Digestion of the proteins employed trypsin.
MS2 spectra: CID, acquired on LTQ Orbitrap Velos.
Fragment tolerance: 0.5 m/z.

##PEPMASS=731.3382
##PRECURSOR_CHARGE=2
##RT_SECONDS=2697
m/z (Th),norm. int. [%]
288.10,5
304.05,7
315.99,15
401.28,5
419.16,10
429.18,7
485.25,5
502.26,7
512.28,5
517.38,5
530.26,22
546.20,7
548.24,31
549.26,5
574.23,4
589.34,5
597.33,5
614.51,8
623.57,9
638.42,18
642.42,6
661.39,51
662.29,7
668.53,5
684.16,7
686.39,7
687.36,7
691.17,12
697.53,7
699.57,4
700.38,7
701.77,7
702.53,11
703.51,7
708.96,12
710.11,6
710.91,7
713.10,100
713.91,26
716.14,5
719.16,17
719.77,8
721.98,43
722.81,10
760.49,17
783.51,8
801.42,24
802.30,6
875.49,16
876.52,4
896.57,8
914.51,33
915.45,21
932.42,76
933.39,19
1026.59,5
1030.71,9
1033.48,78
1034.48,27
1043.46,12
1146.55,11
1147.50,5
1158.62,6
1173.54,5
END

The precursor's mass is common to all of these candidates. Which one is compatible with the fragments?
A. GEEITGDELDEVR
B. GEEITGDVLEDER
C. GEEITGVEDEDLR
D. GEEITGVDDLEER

The answer is B. Ion matches (b and y): 12 for A, 20 for B, 13 for C and 17 for D.

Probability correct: 0.99
Fragment ions: y9 = 1033.48; y8 = 932.42; y5 = 661.39; parent-H2O++ = 721.98; b9 = 914.51; y4 = 548.24; y9 M+1 = 1034.48; b8 = 801.42; b5 = 530.26; y8 M+1 = 933.39; y11++ = 638.42; y6 = 760.49; y7 = 875.49; b3 = 315.99; b10 = 1043.46; y10 = 1146.55; y3 = 419.16; b8-H2O = 783.51; y2 = 304.05; b4 = 429.18; a5 = 502.26; y5 M+1 = 662.29; b11 = 1158.62; b8 M+1 = 802.30; a3 = 288.10; y9++ = 517.38; y10 M+1 = 1147.50; b5-H2O = 512.28; y4 M+1 = 549.26; y7 M+1 = 876.52